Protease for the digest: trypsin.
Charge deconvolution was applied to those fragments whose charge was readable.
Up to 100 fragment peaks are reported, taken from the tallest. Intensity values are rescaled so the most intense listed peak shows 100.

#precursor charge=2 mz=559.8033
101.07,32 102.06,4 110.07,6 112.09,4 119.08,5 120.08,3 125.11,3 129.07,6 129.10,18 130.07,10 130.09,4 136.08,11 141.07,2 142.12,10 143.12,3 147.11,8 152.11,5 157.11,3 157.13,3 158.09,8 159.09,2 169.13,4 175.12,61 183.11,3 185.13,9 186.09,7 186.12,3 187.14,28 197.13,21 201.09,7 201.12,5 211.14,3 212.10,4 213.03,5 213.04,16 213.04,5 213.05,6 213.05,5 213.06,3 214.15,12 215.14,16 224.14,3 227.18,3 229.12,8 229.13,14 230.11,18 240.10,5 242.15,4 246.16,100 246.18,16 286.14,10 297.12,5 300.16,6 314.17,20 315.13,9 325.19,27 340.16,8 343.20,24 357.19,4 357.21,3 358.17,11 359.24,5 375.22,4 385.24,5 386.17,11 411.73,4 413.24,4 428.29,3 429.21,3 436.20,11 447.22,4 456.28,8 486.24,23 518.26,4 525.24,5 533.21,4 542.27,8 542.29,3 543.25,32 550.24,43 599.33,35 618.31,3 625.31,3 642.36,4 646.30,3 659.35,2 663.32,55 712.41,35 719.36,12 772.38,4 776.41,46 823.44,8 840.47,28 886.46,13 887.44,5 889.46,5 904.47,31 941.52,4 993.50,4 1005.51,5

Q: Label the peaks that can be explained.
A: y1 175.12, y3 436.20, y4 550.24, y5 663.32, y6 776.41, y7 904.47, y8 1005.51, b2 215.14, b3 343.20, b4 456.28, y1-18 157.11, y1-17 158.09, y4-64 486.24, y4-17 533.21, y5-64 599.33, y5-17 646.30, y6-64 712.41, y7-64 840.47, y7-17 887.44, y8-64 941.52, b2-18 197.13, b3-18 325.19, a2 187.14, a4 428.29, Imm-Q 101.07, Imm-R-17 112.09

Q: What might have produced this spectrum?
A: LTQLLNNM(ox)R (99%)

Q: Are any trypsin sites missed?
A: No missed cleavages.

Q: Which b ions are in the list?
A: b2, b3 and b4.

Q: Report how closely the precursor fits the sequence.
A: Expected m/z 559.8030; deviation +0.6 ppm.

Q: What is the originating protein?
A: Keratin, type I cytoskeletal 10 (KRT10, P13645, Homo sapiens), residues 314 to 322.